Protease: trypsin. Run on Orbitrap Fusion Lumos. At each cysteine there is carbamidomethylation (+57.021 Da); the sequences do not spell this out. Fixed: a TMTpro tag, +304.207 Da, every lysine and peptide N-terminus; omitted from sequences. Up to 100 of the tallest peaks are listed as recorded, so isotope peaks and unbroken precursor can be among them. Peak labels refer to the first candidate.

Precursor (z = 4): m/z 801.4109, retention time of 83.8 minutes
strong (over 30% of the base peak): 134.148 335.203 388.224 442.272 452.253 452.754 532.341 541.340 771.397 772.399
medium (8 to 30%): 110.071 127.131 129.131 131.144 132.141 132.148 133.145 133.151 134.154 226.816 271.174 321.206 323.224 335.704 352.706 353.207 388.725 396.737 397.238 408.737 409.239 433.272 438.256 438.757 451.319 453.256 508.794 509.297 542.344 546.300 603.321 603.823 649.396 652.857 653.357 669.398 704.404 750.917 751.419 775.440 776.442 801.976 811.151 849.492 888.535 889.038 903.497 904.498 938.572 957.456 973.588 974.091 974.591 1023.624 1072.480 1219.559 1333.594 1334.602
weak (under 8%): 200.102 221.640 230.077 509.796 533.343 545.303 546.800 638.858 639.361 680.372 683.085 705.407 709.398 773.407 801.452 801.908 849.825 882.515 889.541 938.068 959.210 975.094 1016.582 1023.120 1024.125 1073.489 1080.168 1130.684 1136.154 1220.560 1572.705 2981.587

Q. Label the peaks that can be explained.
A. y4 at 545.303, y6 at 771.397, y8 at 957.456, y9 at 1072.480, y10 at 1219.559, y11 at 1333.594, b1 at 433.272, b2 at 532.341, b3 at 669.398, b3++ at 335.203, b4++ at 408.737, b6++ at 546.300, b7++ at 603.321, b8++ at 652.857, b9++ at 709.398, b10-H2O++ at 750.917, imm(H) at 110.071, tag reporter at 127.131, tag reporter at 129.131, tag reporter at 131.144, tag reporter at 132.141, tag reporter at 132.148, tag reporter at 133.145, tag reporter at 133.151, tag reporter at 134.148, tag reporter at 134.154, b3++ M+1 at 335.704, b4++ M+1 at 409.239, b2 M+1 at 533.343, b6++ M+1 at 546.800, b7++ M+1 at 603.823, b8++ M+1 at 653.357, b10-H2O++ M+1 at 751.419, y6 M+1 at 772.399, y6 M+2 at 773.407, y9 M+1 at 1073.489, y10 M+1 at 1220.560, y11 M+1 at 1334.602

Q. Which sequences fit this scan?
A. QVHFFQNVITITHNFDADPEEIQR
Probability: 99%

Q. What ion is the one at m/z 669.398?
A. The m/z 669.398 peak is b3, meaning the first 3 residues (QVH), charge 1+.

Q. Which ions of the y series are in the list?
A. y4, y6, y8, y9, y10 and y11.

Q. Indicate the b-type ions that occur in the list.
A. b1, b2, b3, b4, b6, b7, b8 and b9.

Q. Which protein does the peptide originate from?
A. Putative nitrogen-fixing protein NifU (NifU, Q6MRA2), residues 58 to 81.